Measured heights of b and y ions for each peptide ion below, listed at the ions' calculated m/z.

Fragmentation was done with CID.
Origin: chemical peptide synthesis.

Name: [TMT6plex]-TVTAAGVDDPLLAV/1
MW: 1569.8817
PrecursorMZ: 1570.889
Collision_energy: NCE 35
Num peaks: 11
531.334 5 b3
602.371 8 b4
673.408 12 b5
730.430 10 b6
829.498 12 b7
944.525 31 b8
1059.552 100 b9
1156.605 3 b10
1269.689 17 b11
1382.773 28 b12
1453.810 26 b13

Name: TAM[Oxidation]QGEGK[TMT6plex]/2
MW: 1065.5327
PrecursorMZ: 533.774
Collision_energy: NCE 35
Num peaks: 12
320.127 5 b3
376.276 10 y1
433.297 57 y2
448.186 100 b4
483.250 5 y7^2+
505.208 7 b5
562.340 17 y3
619.361 33 y4
634.250 19 b6
691.272 4 b7
747.420 23 y5
894.455 2 y6

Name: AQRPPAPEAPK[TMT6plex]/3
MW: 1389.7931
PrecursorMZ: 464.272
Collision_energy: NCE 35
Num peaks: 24
200.103 4 b2
227.132 4 b4^2+
237.168 48 y2^2+
272.686 13 y3^2+
311.177 3 b6^2+
356.204 4 b3
359.703 9 b7^2+
376.276 20 y1
385.734 52 y5^2+
421.253 3 y6^2+
424.225 29 b8^2+
453.257 13 b4
459.743 4 b9^2+
473.328 100 y2
508.270 6 b10^2+
518.305 7 y8^2+
544.366 14 y3
550.310 2 b5
596.356 36 y9^2+
621.347 44 b6
673.408 3 y4
770.461 2 y5
847.442 6 b8
918.479 17 b9

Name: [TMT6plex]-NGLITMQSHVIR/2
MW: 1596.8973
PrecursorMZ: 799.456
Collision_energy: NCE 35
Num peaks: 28
288.203 5 y2
344.213 28 b1
370.214 1 y6^2+
387.271 8 y3
401.235 37 b2
435.734 3 y7^2+
486.258 33 y8^2+
514.319 80 b3
524.330 16 y4
599.342 15 y10^2+
606.324 44 b9^2+
611.362 22 y5
627.403 61 b4
655.858 47 b10^2+
712.400 22 b11^2+
728.450 37 b5
739.421 38 y6
859.491 20 b6
870.461 33 y7
971.509 100 y8
987.549 34 b7
1074.582 44 b8
1084.593 75 y9
1197.677 15 y10
1211.640 13 b9
1254.699 39 y11
1310.709 13 b10
1423.793 24 b11

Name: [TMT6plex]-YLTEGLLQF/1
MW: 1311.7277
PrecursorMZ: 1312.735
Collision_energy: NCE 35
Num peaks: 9
393.234 4 b1
506.318 9 b2
607.365 10 b3
736.408 28 b4
793.429 35 b5
906.513 82 b6
920.509 2 y8
1019.597 88 b7
1147.656 100 b8

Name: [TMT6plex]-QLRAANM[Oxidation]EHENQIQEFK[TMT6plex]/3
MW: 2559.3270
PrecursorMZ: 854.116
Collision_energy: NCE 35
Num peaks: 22
376.276 36 y1
523.344 55 y2
580.308 18 b8^2+
648.838 36 b9^2+
652.387 45 y3
701.370 9 y9^2+
713.359 64 b10^2+
769.488 9 b5
770.380 27 b11^2+
780.445 100 y4
834.410 91 b12^2+
883.531 9 b6
890.952 64 b13^2+
893.529 45 y5
954.981 45 b14^2+
1019.502 55 b15^2+
1021.588 18 y6
1093.036 18 b16^2+
1135.631 45 y7
1159.609 9 b8
1264.673 9 y8
1401.732 9 y9

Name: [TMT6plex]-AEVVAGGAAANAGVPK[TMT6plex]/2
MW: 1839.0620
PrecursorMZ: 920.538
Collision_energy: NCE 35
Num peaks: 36
301.207 3 b1
376.276 14 y1
430.250 17 b2
473.328 100 y2
529.318 21 b3
542.819 1 y10^2+
571.330 2 y11^2+
572.397 3 y3
606.849 3 y12^2+
628.387 29 b4
629.418 17 y4
656.383 2 y13^2+
699.424 22 b5
700.456 19 y5
705.917 1 y14^2+
756.445 11 b6
770.438 2 y15^2+
813.467 11 b7
814.498 12 y6
884.504 26 b8
885.536 18 y7
955.541 16 b9
956.573 14 y8
1026.578 14 b10
1027.610 7 y9
1084.631 4 y10
1140.621 13 b11
1141.653 30 y11
1211.658 12 b12
1212.690 25 y12
1268.680 17 b13
1311.758 10 y13
1367.748 71 b14
1410.827 5 y14
1464.801 2 b15
1539.869 2 y15

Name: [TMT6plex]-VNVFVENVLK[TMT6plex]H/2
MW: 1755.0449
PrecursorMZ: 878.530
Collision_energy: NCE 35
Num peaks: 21
329.239 5 b1
443.282 10 b2
513.335 11 y2
542.350 11 b3
626.419 8 y3
689.418 15 b4
714.414 3 y10^2+
725.487 4 y4
788.487 14 b5
800.995 100 b10^2+
839.530 12 y5
917.529 9 b6
968.573 12 y6
1031.572 9 b7
1067.641 10 y7
1130.641 13 b8
1214.709 16 y8
1243.725 12 b9
1313.778 4 y9
1427.821 9 y10
1600.983 6 b10

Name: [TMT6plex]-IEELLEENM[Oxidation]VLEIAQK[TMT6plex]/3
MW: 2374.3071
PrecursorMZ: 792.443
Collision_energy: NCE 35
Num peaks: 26
288.189 3 y3^2+
343.254 12 b1
376.276 85 y1
472.297 5 b2
504.334 80 y2
515.329 5 y7^2+
575.371 100 y3
588.847 10 y8^2+
601.339 8 b3
688.456 63 y4
710.389 15 y10^2+
714.424 50 b4
774.911 88 y11^2+
817.498 38 y5
827.508 35 b5
831.453 3 y12^2+
887.995 8 y13^2+
930.582 28 y6
952.516 10 y14^2+
956.550 18 b6
1017.037 12 y15^2+
1029.651 33 y7
1085.593 20 b7
1199.636 8 b8
1346.671 10 b9
1445.740 15 b10

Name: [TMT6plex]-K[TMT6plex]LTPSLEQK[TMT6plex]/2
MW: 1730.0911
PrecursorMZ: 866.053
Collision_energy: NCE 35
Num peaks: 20
376.276 23 y1
493.326 1 b5^2+
504.334 41 y2
549.868 2 b6^2+
572.842 1 y8^2+
587.428 64 b1
614.389 9 b7^2+
633.377 14 y3
678.419 9 b8^2+
700.512 44 b2
746.461 12 y4
801.560 73 b3
833.493 27 y5
930.546 100 y6
985.645 7 b5
1031.593 44 y7
1098.729 12 b6
1144.677 64 y8
1227.771 45 b7
1355.830 20 b8

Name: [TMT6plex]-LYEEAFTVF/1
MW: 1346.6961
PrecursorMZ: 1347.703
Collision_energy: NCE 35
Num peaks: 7
506.318 6 b2
635.360 17 b3
764.403 40 b4
835.440 63 b5
982.508 94 b6
1083.556 100 b7
1182.624 71 b8

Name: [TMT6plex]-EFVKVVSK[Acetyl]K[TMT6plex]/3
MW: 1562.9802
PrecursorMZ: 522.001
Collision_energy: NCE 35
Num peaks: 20
273.694 4 y2^2+
317.210 20 y3^2+
359.213 4 b1
366.744 32 y4^2+
376.276 43 y1
416.760 38 b5^2+
466.294 51 b6^2+
480.326 3 y6^2+
506.281 2 b2
509.810 35 b7^2+
529.860 1 y7^2+
546.381 17 y2
594.863 18 b8^2+
605.350 1 b3
633.413 100 y3
732.482 22 y4
733.445 16 b4
831.550 2 y5
832.513 10 b5
931.581 5 b6